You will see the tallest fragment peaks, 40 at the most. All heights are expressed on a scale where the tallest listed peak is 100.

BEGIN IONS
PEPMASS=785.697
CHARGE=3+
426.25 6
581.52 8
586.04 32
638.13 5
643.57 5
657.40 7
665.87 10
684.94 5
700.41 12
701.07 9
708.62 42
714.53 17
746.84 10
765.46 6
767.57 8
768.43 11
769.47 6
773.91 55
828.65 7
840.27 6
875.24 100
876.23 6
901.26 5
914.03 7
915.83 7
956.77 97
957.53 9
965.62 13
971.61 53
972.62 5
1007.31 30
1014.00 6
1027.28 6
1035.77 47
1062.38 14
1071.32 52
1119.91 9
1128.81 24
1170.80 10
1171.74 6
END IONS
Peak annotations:
- y4, 581.52
- y9, 1170.80
- y9++, 586.04
- y10++ +D, 643.57
- y11++ +N, 700.41
- y13++ +WY, 875.24
- y14++ +Y, 956.77
- y15++ +T, 1007.31
- y16++ +G, 1035.77
- y17++ +A, 1071.32
- y18++ +D, 1128.81
- b13++, 773.91
- y17-H2O++, 1062.38
- y18-H2O++, 1119.91
- b5-H2O, 426.25
- b12-H2O++ or y17+++, 714.53
- y9 isotope, 1171.74
Match: VDAGTYWYNDPYTLDFMRK
Posterior probability: 99%
Modified residues: none
Molecular formula: C109H151N25O32S
Calculated mass: 2354.0678 Da
Explained intensity: 68%
Bonds covered: 11 of 18
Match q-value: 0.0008
From protein: Iron compound ABC transporter, iron compound-binding protein (NWMN_2185, A0A0H3KA04)
Residues: 273-291
Neutral mass: 2354.069 Da

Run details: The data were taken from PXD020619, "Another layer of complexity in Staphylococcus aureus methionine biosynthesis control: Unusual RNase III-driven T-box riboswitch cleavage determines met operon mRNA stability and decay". Biological source: Staphylococcus aureus subsp. aureus str. Newman. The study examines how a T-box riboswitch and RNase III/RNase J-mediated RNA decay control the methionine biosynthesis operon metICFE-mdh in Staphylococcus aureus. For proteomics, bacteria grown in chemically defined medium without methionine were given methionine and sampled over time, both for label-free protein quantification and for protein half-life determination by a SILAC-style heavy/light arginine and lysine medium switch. Recorded for this sample: strain: Newman; material: cells; medium: chemically defined medium without methionine; treatment: methionine addition after methionine deprivation; dose: 10 mM methionine. Digestion: trypsin. Low-resolution MS/MS; allow 0.5 m/z on fragment masses.